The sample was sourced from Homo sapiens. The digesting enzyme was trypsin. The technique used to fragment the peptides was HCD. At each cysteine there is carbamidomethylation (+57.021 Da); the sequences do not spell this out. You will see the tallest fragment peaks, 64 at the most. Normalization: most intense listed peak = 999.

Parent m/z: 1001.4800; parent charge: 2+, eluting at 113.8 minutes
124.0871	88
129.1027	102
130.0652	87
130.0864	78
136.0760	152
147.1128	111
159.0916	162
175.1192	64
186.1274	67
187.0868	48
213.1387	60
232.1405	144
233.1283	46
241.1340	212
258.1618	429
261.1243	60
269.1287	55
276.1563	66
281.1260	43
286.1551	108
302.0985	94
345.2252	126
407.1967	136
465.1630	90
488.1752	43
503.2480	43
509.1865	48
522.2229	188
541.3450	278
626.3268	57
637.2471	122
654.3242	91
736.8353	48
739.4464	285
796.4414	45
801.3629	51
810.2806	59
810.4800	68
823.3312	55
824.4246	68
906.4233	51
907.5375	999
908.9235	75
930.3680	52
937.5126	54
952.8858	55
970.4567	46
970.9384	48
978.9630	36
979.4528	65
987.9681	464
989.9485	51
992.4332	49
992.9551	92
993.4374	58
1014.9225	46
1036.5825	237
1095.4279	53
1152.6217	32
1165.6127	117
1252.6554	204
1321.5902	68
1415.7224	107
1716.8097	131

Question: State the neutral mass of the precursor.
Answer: The expression (m/z − 1.00728) × 2 evaluates to 2000.945 Da.

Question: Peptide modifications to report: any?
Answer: Yes, modified as follows: deamidation on N3.

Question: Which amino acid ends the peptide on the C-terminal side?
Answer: That is arginine (R).

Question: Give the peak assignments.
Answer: {"y1": 175.1192, "y2": 232.1405, "y3": 345.2252, "y5": 541.3450, "y7": 739.4464, "y8": 810.4800, "y9": 907.5375, "y10": 1036.5825, "y11": 1165.6127, "y12": 1252.6554, "y13": 1415.7224, "y16": 1716.8097, "b2": 286.1551, "b9": 1095.4279, "a2": 258.1618, "internal-N(+0.98)GE": 302.0985, "internal-N(+0.98)GEY": 465.1630, "internal-EYSE": 509.1865, "immonium Y": 136.0760, "immonium W": 159.0916}

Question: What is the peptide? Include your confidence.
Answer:
1. WVN(+0.98)GEYSEEPAPTPVLGR | firm

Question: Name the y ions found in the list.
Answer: y1, y2, y3, y5, y7, y8, y9, y10, y11, y12, y13 and y16.